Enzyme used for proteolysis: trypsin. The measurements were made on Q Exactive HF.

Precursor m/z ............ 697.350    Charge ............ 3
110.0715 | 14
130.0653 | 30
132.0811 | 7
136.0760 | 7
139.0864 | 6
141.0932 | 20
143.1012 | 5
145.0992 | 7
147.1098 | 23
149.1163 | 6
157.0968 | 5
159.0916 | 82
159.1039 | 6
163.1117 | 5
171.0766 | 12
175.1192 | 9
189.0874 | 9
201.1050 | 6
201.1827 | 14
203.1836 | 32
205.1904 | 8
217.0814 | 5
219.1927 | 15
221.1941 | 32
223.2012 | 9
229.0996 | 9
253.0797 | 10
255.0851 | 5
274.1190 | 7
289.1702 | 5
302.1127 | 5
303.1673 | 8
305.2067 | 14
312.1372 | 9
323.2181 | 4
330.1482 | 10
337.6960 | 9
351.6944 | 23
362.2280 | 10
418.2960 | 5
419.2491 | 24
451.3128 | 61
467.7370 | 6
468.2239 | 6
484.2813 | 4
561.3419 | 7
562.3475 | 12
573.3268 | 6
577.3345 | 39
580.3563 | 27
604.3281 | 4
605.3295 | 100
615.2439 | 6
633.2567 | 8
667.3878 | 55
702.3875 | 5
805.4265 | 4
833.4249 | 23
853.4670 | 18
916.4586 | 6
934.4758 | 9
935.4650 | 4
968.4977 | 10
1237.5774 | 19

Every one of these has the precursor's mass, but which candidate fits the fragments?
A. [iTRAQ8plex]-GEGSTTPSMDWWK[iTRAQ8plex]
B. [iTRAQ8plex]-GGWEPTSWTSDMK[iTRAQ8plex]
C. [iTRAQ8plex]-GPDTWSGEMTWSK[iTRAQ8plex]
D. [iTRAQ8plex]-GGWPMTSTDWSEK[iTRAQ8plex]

Candidate D.

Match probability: 99%
Fragment annotation:
* 159.0916 = imm(W)
* 171.0766 = int(TS-H2O)
* 189.0874 = int(TS)
* 201.1050 = int(PM-CO)
* 217.0814 = int(TD)
* 229.0996 = int(PM)
* 274.1190 = int(WS)
* 302.1127 = int(DW)
* 312.1372 = int(PMT-H2O)
* 330.1482 = int(PMT)
* 362.2280 = b1+
* 419.2491 = b2+
* 451.3128 = y1+
* 562.3475 = y2-H2O+
* 577.3345 = a3+
* 580.3563 = y2+
* 605.3295 = b3+
* 667.3878 = y3+
* 702.3875 = b4+
* 805.4265 = a5+
* 833.4249 = b5+
* 853.4670 = y4+
* 916.4586 = b6-H2O+
* 934.4758 = b6+
* 968.4977 = y5+
* 1237.5774 = b9+